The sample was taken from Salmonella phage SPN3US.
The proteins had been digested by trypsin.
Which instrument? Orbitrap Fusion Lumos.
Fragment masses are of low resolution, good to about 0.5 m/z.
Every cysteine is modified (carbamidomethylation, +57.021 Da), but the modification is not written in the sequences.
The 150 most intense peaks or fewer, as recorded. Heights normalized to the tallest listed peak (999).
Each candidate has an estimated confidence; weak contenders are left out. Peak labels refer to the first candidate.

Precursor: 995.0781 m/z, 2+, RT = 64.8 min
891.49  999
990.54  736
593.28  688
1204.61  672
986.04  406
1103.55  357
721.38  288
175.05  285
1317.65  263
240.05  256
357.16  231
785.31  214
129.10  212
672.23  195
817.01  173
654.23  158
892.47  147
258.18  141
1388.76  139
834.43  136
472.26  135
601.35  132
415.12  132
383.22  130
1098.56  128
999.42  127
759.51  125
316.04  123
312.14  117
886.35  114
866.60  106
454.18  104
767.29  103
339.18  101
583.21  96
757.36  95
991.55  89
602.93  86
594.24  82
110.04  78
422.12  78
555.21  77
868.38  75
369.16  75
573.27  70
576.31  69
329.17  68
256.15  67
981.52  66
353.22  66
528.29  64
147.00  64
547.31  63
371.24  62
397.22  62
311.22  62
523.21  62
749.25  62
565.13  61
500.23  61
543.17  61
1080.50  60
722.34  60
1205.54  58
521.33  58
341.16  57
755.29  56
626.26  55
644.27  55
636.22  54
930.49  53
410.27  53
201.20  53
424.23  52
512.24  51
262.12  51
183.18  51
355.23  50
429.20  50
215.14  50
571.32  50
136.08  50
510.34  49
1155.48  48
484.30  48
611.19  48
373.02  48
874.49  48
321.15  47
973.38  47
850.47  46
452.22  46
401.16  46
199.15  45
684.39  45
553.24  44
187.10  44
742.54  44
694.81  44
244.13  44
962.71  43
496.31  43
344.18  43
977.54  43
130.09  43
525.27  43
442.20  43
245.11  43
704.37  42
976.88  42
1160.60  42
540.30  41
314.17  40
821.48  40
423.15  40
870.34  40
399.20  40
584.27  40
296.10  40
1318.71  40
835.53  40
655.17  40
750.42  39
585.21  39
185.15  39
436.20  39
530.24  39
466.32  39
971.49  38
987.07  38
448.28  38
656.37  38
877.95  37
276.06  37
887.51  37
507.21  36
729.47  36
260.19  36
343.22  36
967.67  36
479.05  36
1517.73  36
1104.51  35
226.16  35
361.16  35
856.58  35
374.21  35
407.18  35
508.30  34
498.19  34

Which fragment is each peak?
y8 at 891.49, y9 at 990.54, y5 at 593.28, y11 at 1204.61, precursor-H2O^2+ at 986.04, y10 at 1103.55, y6 at 721.38, y1 at 175.05, y12 at 1317.65, b2-H2O at 240.05, b3 at 357.16, b7 at 785.31, b6 at 672.23, y15^2+ at 817.01, b6-H2O at 654.23, y8 13C at 892.47, b2 at 258.18, y13 at 1388.76, y7 at 834.43, b4 at 472.26, b5 at 601.35, y3 at 383.22, b10 at 1098.56, b9 at 999.42, y14^2+ at 759.51, y2 at 312.14, b8 at 886.35, y16^2+ at 866.60, b4-H2O at 454.18, b7-H2O at 767.29, b3-H2O at 339.18, b5-H2O at 583.21, a7 at 757.36, y9 13C at 991.55, y11^2+ at 602.93, y5 13C at 594.24, immonium H at 110.04, b8-H2O at 868.38, a5 at 573.27, y5-NH3 at 576.31, a3 at 329.17, b9-H2O at 981.52, b10-H2O at 1080.50, y6 13C at 722.34, y11 13C at 1205.54, a6 at 644.27, b11 at 1155.48, y8-NH3 at 874.49, y4 at 496.31, y6-NH3 at 704.37, y12 13C at 1318.71, y7 13C at 835.53, a9 at 971.49, b8 13C at 887.51, y10 13C at 1104.51

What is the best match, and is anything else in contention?
EKVDEAITLVGLKPLAHR
P(correct): 99%